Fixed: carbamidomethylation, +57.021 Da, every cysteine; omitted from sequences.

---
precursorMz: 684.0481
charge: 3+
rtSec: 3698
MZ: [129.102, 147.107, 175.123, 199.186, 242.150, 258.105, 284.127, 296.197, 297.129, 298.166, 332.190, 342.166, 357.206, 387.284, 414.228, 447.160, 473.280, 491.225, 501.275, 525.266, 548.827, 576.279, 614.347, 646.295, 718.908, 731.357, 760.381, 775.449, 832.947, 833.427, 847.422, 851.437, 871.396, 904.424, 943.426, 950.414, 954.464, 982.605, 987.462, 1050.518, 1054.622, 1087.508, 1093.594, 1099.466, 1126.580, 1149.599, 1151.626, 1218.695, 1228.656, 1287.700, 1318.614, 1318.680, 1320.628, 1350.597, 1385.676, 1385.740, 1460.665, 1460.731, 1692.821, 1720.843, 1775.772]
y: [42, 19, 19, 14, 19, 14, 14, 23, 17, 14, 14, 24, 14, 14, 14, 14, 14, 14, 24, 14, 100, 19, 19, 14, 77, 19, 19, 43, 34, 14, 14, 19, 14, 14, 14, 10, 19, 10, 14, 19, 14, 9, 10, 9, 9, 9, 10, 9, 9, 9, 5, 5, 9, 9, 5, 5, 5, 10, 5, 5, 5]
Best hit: GSIKDLPGADPLRDVEVLR
ID confidence: 0.60
Observed mass: 2049.122 Da
Peak annotations:
175.123 → y1
284.127 → internal-ADP
501.275 → b5
548.827 → y9++
614.347 → b6
718.908 → y13++
775.449 → y14++
832.947 → y15++

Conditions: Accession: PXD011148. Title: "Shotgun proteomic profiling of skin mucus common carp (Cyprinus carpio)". The biological source of the sample is Cyprinus carpio. Sample details: material: skin mucus; treatment: non-exposed control; group: non-exposed control. The peptides result from digestion with trypsin. The instrument in this experiment was TripleTOF 5600.